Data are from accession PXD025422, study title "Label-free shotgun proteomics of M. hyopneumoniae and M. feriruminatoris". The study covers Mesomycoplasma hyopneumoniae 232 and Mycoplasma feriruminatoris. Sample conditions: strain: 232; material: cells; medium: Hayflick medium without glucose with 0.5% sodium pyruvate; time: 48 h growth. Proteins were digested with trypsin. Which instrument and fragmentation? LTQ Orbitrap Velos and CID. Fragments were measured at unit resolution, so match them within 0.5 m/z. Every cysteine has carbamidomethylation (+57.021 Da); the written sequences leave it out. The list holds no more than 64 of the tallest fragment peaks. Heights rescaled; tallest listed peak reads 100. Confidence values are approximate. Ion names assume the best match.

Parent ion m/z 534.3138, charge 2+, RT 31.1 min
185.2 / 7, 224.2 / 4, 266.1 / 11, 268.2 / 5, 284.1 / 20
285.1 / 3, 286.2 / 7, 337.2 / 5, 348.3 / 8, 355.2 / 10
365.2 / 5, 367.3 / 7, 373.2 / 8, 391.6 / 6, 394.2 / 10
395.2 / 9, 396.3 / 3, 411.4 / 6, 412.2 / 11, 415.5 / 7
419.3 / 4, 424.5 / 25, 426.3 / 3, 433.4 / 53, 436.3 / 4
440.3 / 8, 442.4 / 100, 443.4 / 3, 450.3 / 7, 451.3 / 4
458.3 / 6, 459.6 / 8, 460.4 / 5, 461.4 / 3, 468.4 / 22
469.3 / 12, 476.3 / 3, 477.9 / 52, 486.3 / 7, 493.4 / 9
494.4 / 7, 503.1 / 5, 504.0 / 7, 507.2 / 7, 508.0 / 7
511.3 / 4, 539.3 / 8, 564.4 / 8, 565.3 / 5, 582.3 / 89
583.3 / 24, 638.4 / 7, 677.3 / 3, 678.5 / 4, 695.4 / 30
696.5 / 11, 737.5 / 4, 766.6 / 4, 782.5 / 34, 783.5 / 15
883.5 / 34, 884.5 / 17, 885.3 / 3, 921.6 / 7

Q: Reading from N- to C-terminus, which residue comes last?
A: Lysine (K).

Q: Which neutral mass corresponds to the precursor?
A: In daltons, 1066.613, from (m/z − 1.00728) × 2.

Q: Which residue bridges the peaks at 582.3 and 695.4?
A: The two peaks differ by 113.1; this matches leucine or isoleucine (L/I), residue mass 113.1.

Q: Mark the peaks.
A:
  284.1 y2
  412.2 y3
  511.3 y4
  582.3 y5
  695.4 y6
  348.3 y6²⁺
  782.5 y7
  883.5 y8
  442.4 y8²⁺
  477.9 y9²⁺
  185.2 b2
  286.2 b3
  373.2 b4
  486.3 b5
  921.6 b9
  266.1 y2-H2O
  394.2 y3-H2O
  493.4 y4-H2O
  678.5 y6-NH3
  433.4 y8-H2O²⁺
  268.2 b3-H2O
  355.2 b4-H2O
  539.3 b6-H2O
  638.4 b7-H2O
  458.3 a5
  583.3 y5 13C
  696.5 y6 13C
  783.5 y7 13C
  884.5 y8 13C

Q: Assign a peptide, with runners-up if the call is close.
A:
1) LATSLAVQHK (confidence 99%)